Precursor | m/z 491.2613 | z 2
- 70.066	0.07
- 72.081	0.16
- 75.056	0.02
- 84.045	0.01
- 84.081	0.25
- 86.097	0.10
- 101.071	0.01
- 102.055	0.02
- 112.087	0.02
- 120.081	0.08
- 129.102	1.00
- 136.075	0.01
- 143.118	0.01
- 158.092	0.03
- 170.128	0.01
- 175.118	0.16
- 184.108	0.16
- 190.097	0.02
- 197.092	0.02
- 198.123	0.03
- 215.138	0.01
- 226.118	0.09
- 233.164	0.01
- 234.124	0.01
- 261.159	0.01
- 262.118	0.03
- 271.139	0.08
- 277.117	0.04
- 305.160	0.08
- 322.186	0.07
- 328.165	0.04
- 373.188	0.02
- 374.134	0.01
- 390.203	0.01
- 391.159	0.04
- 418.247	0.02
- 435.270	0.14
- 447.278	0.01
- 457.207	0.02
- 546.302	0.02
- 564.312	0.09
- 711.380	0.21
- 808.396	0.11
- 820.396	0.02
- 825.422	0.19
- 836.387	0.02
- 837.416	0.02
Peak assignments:
m/z 175.118: y1+
m/z 322.186: y2+
m/z 435.270: y3+
m/z 564.312: y4+
m/z 711.380: y5+
m/z 825.422: y6+
m/z 271.139: b2+
m/z 158.092: y1-NH3+
m/z 305.160: y2-NH3+
m/z 418.247: y3-NH3+
m/z 546.302: y4-H2O+
m/z 808.396: y6-NH3+
m/z 129.102: a1+
m/z 233.164: int. IF-CO
m/z 234.124: int. NF-CO
m/z 261.159: int. IF
m/z 262.118: int. NF
m/z 277.117: int. FE
m/z 390.203: int. FEI
m/z 391.159: int. NFE
m/z 72.081: immonium V
m/z 84.045: immonium E-H2O
m/z 86.097: immonium L/I
m/z 102.055: immonium E
m/z 112.087: immonium R-NH3
m/z 120.081: immonium F
Proposed peptide: [+57.0215]-VNFEIFR
Reliability: probable
Modified residues: carbamidomethylation on the N-terminus
Molecular formula: C46H68N12O12
Calculated monoisotopic mass: 980.5080 Da
Share of listed intensity explained: 76%
Bonds covered: 6 of 6
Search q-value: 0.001
Protein: Iron starvation induced protein (ISIP2A, B7FYL2)
Organism: Phaeodactylum tricornutum
Neutral mass: 980.508 Da
Order taken from the database: none

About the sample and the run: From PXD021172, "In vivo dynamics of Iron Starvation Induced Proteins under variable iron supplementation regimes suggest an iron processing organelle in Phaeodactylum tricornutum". The sample was sourced from Phaeodactylum tricornutum. Sample conditions: material: cells. Digestion enzyme: trypsin. Analysis was carried out on Q Exactive Plus.